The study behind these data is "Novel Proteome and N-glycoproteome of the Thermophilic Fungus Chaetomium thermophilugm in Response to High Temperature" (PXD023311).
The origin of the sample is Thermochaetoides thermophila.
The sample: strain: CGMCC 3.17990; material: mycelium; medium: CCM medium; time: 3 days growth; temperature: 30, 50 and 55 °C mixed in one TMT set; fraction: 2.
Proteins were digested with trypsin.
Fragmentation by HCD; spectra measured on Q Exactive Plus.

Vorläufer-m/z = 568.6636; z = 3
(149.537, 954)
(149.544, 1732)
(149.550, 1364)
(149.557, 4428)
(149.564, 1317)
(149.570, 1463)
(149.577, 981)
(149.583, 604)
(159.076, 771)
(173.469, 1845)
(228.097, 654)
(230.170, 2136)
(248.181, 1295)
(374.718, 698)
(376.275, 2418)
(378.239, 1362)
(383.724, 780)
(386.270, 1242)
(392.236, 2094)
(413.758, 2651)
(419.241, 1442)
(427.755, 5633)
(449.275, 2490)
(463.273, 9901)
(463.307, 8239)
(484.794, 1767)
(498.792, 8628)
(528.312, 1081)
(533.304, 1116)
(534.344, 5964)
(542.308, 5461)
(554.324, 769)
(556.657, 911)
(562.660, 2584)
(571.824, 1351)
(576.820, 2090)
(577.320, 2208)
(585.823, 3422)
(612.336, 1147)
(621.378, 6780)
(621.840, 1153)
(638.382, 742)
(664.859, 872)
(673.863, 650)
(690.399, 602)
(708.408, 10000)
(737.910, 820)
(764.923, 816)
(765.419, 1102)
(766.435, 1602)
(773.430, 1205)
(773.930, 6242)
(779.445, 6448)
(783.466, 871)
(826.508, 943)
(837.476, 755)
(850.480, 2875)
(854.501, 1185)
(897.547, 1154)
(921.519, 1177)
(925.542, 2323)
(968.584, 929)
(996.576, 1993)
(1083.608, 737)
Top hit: (tmt)-RPATQAAASSASK(tmt)
Estimated confidence: 0.99
Modifications: a TMT 6/10/11-plex tag on the N-terminus and a TMT 6/10/11-plex tag on K13 | Calculated mass: 1702.9732 Da | Bonds covered: 9 of 12 | Taxon: Chaetomium thermophilum | Termini: one end was not made by the enzyme | Residues whose order the peaks leave open: P2-Q5
Explained peaks:
376.275,y1
463.307,y2
534.344,y3
621.378,y4
708.408,y5
779.445,y6
850.480,y7
921.519,y8
386.270,b1
783.466,b5
392.236,b5^2
854.501,b6
427.755,b6^2
925.542,b7
463.273,b7^2
996.576,b8
498.792,b8^2
1083.608,b9
542.308,b9^2
585.823,b10^2
664.859,b12^2
690.399,y5-18
638.382,b4-17
766.435,b5-17
383.724,b5-17^2
837.476,b6-17
419.241,b6-17^2
533.304,b9-18^2
576.820,b10-18^2
612.336,b11-18^2
826.508,a6
897.547,a7
968.584,a8
562.660,precursor-18^3
159.076,int AS
230.170,cleaved tag
577.320,b10-18^2 M+1